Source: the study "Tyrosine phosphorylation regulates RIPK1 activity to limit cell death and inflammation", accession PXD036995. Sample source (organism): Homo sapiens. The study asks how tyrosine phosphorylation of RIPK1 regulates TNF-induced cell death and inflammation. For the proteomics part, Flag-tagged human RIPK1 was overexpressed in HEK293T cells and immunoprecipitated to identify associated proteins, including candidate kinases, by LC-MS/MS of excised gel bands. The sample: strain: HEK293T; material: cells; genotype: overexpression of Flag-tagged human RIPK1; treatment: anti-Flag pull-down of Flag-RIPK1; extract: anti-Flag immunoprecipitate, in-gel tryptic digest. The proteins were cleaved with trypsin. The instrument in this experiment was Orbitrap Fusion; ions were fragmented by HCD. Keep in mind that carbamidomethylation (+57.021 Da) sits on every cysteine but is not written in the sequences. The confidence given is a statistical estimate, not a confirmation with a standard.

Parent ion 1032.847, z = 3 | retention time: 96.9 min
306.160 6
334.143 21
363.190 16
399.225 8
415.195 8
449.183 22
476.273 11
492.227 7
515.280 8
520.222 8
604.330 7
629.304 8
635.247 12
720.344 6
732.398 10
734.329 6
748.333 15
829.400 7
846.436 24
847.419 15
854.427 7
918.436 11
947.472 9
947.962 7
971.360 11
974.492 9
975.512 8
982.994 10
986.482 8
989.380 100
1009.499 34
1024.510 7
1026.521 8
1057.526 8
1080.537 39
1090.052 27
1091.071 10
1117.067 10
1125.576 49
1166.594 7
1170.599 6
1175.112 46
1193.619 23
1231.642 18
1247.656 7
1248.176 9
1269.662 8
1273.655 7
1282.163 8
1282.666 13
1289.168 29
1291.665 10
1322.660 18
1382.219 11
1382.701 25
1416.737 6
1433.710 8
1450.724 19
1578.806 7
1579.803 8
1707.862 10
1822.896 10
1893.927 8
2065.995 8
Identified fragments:
- y3 +SEK, 363.190
- y4 +L, 476.273
- y5 +Q, 604.330
- y6 +Q, 732.398
- y7 +N, 846.436
- y8 +Y, 1009.499
- y9 +A, 1080.537
- y10 +L, 1193.619
- y11 +E, 1322.660
- y12 +Q, 1450.724
- y13 +K, 1578.806
- y14 +E, 1707.862
- y14²⁺, 854.427
- y15 +D, 1822.896
- y16 +A, 1893.927
- y16²⁺, 947.472
- y17²⁺ +A, 982.994
- y18 +T, 2065.995
- y19²⁺ +I, 1090.052
- y20²⁺ +A, 1125.576
- y21²⁺ +V, 1175.112
- y22²⁺ +I, 1231.642
- y23²⁺ +D, 1289.168
- y24²⁺ +W, 1382.219
- b3 +GEF, 334.143
- b4 +W, 520.222
- b5 +D, 635.247
- b6 +I, 748.333
- b8 +VA, 918.436
- y12-NH3, 1433.710
- y18-H2O²⁺, 1024.510
- y20-NH3²⁺, 1117.067
- y21-NH3²⁺, 1166.594
- b7-H2O, 829.400
- a4, 492.227
- a6, 720.344
- int(DIVA), 399.225
- int(FWD), 449.183
- y13+i, 1579.803
Rank 1: GEFWDIVAITAADEKQELAYNQQLSEK
Probability: 99%
Other candidates: none
Chemical formula: C138H210N34O47
Explained intensity: 65%
Bond coverage: 22 of 26
Measured neutral mass: 3095.519 Da
Residues the ladder does not order: G1-F3, S25-K27